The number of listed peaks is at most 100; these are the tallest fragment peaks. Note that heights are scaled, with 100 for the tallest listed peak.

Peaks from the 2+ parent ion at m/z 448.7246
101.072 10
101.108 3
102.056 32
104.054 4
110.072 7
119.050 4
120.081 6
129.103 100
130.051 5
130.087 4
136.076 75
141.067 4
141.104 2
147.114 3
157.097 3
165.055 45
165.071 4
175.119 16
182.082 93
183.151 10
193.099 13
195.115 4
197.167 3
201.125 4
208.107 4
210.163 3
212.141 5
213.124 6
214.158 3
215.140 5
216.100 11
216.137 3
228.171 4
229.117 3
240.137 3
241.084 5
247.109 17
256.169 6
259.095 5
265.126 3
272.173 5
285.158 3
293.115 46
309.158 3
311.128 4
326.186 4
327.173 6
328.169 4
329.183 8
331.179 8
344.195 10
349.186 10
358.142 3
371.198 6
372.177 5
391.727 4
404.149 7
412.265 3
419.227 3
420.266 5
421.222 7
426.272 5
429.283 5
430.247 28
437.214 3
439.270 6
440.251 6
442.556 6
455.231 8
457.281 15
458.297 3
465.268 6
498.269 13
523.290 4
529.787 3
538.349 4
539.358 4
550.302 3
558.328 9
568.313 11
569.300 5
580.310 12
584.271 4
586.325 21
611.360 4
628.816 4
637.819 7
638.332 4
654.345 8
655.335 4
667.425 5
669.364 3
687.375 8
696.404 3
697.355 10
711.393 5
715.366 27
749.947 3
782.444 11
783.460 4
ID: KSQLEEY - 95%
Formula: C39H61N9O15 | Calculated monoisotopic mass: 895.4287 Da | Precursor error: +6.6 ppm | Intensity explained: 44% | Cleavages seen: 5 of 6 | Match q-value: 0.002 | Measured neutral mass: 895.435 Da | Specificity: one end was not made by the enzyme
Annotation: y1 at 182.082, y2 at 311.128, b2 at 216.137, b3 at 344.195, b4 at 457.281, b5 at 586.325, b6 at 715.366, y2-H2O at 293.115, b3-H2O at 326.186, b3-NH3 at 327.173, b4-H2O at 439.270, b4-NH3 at 440.251, b5-H2O at 568.313, b5-NH3 at 569.300, b6-H2O at 697.355, b6-H2O^2+ at 349.186, a1 at 101.108, a4 at 429.283, a5 at 558.328, a6 at 687.375, internal SQL at 329.183, internal QLE at 371.198, internal LEE at 372.177, immonium Q at 101.072, immonium E at 102.056, immonium Y at 136.076

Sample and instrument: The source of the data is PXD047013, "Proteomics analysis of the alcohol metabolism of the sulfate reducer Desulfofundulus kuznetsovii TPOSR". The sample was obtained from Desulfofundulus sp. TPOSR. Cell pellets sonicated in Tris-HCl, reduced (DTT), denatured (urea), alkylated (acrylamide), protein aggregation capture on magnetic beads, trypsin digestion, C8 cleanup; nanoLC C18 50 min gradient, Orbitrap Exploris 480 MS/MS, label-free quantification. Experimental condition: strain: TPOSR (DSM 110707); genome: GCF_011393055.1; material: cells; treatment: methanol (20 mM) as electron donor; time: mid-exponential phase. Digestion of the proteins employed trypsin. Mass spectrometer Orbitrap Exploris 480, fragmentation HCD.